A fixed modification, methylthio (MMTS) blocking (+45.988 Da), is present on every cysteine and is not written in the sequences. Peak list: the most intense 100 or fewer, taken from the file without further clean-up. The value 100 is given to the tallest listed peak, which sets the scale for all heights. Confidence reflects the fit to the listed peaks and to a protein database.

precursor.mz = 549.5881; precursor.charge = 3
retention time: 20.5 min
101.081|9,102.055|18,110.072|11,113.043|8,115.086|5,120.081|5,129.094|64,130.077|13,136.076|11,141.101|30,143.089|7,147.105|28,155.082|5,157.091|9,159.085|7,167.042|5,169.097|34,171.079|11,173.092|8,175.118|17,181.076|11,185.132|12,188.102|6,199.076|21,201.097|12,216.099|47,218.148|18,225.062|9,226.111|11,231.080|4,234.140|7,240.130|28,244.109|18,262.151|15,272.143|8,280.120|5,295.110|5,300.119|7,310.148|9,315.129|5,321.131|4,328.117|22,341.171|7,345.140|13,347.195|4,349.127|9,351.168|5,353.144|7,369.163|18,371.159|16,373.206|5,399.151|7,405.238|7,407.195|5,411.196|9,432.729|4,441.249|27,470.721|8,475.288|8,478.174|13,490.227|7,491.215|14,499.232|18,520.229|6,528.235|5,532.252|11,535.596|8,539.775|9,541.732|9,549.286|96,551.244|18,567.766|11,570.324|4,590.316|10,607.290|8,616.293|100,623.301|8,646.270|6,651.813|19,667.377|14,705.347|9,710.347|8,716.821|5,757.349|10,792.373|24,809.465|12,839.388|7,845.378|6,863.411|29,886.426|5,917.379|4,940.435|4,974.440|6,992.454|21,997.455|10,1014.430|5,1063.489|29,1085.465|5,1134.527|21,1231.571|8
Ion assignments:
mz,ion
218.148,y2
347.195,y3
475.288,y4
590.316,y5
705.347,y6
792.373,y7
863.411,y8
992.454,y9
1063.489,y10
532.252,y10^2
1134.527,y11
567.766,y11^2
1231.571,y12
616.293,y12^2
651.813,y13^2
216.099,b2
345.140,b3
974.440,y9-H2O
607.290,y12-H2O^2
328.117,b3-NH3
399.151,b4-NH3
188.102,a2
315.129,int. NEA
102.055,imm E
Peptide call: TNEAPAAEASDDKEAK (near certain)
Modifications: none
Chemical formula: C66H107N19O30
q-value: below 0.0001
Neutral mass: 1645.742 Da
Residues whose order the peaks leave open: T1-N2, A15-K16
Looks chimeric with: VGTEEDKYR, charge 2, m/z 548.77; its peaks: y1 175.118, y5 710.347, y6 839.388, y7 940.435, y8 997.455

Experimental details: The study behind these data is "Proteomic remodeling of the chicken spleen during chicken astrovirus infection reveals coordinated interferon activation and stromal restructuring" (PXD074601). The origin of the sample is Gallus gallus. The sample: strain: specific-pathogen-free White Leghorn; material: spleen; time: 4 days post-infection. Digested with trypsin. Acquired on Q Exactive.